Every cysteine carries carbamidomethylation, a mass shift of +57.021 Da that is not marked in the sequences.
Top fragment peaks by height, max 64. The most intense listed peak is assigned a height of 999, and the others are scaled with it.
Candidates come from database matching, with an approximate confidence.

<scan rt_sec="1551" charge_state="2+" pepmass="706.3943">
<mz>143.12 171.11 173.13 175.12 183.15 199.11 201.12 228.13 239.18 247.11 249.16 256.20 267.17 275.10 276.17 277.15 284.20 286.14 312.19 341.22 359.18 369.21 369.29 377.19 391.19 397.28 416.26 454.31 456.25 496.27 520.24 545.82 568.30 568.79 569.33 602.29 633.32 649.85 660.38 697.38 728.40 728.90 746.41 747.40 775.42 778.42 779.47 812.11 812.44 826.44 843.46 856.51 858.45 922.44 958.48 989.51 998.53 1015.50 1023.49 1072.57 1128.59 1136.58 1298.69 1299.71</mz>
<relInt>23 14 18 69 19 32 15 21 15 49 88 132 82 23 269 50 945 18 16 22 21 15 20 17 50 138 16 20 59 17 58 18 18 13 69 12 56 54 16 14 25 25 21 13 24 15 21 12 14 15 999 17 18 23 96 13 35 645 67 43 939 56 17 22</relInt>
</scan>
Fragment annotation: 843.46 -> y7 | 284.20 -> b2 | 1128.59 -> y10 | 1015.50 -> y9 | 276.17 -> y2 | 397.28 -> b3 | 256.20 -> a2 | 958.48 -> y8 | 267.17 -> b2-NH3 | 175.12 -> y1 | 569.33 -> b5 | 520.24 -> y4 | 633.32 -> y5 | 391.19 -> y3 | 728.40 -> y6-H2O | 143.12 -> internal-IG-CO | 746.41 -> y6 | 779.47 -> b7 | 454.31 -> b4 | 369.29 -> a3 | 286.14 -> internal-IGD | 568.30 -> internal-PLLED | 826.44 -> y7-NH3 | 697.38 -> precursor-H2O²⁺ | 171.11 -> internal-IG
Best candidate: (ac)-IKIGDPLLEDTR (toss-up, 55%); IK(ac)IGDPLLEDTR (toss-up, 45%)
Source protein: 4-trimethylaminobutyraldehyde dehydrogenase (ALDH9A1, P49189) | Location: 315-326 | Taxon: Homo sapiens

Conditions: Sample origin: Homo sapiens. Experimental condition: run type: fraction series; strain: Jurkat; material: cell lysate; extract: ubiquitinated peptides (COFRADIC enrichment); method: Q Exactive. Protein digestion was performed with trypsin. The data were collected using HCD fragmentation.